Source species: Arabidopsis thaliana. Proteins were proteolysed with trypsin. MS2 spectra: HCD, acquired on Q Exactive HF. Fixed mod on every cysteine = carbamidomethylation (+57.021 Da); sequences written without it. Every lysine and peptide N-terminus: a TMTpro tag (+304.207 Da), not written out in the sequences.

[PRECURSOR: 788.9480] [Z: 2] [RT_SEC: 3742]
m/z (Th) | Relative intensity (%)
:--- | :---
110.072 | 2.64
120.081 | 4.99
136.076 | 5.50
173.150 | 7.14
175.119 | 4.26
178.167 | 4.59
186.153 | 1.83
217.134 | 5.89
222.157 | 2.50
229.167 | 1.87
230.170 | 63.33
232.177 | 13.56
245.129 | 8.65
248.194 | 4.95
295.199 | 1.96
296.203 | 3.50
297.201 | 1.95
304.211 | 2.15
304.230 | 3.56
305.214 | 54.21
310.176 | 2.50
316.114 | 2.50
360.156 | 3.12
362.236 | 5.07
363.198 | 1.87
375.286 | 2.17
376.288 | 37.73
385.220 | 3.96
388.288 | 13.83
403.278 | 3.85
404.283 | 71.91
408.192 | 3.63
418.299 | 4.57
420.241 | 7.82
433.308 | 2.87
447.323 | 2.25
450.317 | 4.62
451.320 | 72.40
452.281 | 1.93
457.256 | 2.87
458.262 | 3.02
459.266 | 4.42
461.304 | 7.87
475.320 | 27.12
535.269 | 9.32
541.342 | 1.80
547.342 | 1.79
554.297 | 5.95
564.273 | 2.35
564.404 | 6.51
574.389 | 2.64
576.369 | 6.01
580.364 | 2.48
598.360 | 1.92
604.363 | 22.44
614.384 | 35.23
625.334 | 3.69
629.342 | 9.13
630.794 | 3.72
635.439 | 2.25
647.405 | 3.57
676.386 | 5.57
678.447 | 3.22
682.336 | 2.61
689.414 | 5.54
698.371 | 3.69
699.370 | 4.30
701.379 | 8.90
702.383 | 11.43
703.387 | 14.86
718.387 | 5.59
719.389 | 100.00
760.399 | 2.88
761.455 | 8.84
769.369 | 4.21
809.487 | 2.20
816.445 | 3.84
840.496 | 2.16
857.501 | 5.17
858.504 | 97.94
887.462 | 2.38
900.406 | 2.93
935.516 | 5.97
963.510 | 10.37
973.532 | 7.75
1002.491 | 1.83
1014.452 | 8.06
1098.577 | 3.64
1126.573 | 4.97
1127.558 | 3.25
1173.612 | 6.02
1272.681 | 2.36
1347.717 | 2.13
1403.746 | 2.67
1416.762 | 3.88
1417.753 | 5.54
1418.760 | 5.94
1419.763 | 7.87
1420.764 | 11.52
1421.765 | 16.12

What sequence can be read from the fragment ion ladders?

The precursor is at m/z 788.9480, its charge is 2+, and its neutral mass is 1575.881 Da.

Beginning at water plus a proton (19.018), read the y ions from the C-terminus:
y1 451.320: +432.302 = K(+304.21)
y2 614.384: +163.064 = Y
y3 761.455: +147.071 = F
y4 858.504: +97.049 = P
y5 973.532: +115.028 = D
y7 1173.612: +200.080 = maybe A + E; order not shown
Last y ion to MH+: 403.28 = V with the terminal +304.21

b series | from N-terminus | start H+ (1.007):
b1 404.283: +403.276 = V with the terminal +304.21
b2 475.320: +71.037 = A
b3 604.363: +129.043 = E
b4 719.389: +115.026 = D
b5 816.445: +97.056 = P
b6 963.510: +147.065 = F
b7 1126.573: +163.063 = Y
Going from the last b ion to the whole peptide (MH+ minus water): 432.31 = K(+304.21)

Record: peptide VAEDPFYK, matched; mass 1575.879 Da, calculated.

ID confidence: secure, 99%
Fragment matches: imm F at 120.081; imm Y at 136.076; int PF-CO at 217.134; int PF at 245.129; intact tag at 305.214; int AED at 316.114; int DPF at 360.156; a1 at 376.288; b1 at 404.283; int PFY at 408.192; y1-H2O at 433.308; a2 at 447.323; y1 at 451.320; b2 at 475.320; a3 at 576.369; b3 at 604.363; y2 at 614.384; b4-H2O at 701.379; b4 at 719.389; y3 at 761.455; b5 at 816.445; y4-H2O at 840.496; y4 at 858.504; a6 at 935.516; b6 at 963.510; y5 at 973.532; a7 at 1098.577; b7 at 1126.573; y7 at 1173.612